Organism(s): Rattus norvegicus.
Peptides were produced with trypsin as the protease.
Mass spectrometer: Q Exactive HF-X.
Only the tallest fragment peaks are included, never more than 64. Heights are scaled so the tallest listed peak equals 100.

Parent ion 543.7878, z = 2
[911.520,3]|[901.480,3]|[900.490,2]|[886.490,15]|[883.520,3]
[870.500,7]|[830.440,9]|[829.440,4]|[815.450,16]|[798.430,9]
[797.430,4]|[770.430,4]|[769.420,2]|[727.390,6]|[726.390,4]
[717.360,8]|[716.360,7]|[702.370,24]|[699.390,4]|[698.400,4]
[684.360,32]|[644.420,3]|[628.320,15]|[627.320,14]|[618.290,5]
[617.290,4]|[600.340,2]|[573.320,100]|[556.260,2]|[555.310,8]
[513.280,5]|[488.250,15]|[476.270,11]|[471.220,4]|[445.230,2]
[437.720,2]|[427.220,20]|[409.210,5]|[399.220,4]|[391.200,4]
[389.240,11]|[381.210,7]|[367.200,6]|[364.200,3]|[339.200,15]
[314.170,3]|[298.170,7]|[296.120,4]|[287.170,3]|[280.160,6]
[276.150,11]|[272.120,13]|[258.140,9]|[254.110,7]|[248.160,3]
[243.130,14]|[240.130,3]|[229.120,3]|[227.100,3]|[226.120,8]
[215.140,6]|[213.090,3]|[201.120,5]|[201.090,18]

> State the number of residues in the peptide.
10 residues long.

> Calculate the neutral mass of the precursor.
Multiplying (m/z − 1.00728) by 2 gives a neutral mass of 1085.561 Da.

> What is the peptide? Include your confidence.
#1 EAALEPSLEK	99%

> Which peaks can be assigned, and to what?
201.090,b2
254.110,b3-18
258.140,y2-18
272.120,b3
276.150,y2
287.170,y5(2+)
314.170,int. ALE
367.200,b4-18
389.240,y3
399.220,y7-18(2+)
427.220,int. LEPS
476.270,y4
555.310,y5-18
573.320,y5
684.360,y6-18
702.370,y6
797.430,y7-18
798.430,y7-17
815.450,y7
886.490,y8

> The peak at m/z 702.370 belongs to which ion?
The peak at m/z 702.370 is y6: the last 6 residues (EPSLEK), charge 1+.

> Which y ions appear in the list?
y2, y3, y4, y5, y6, y7 and y8.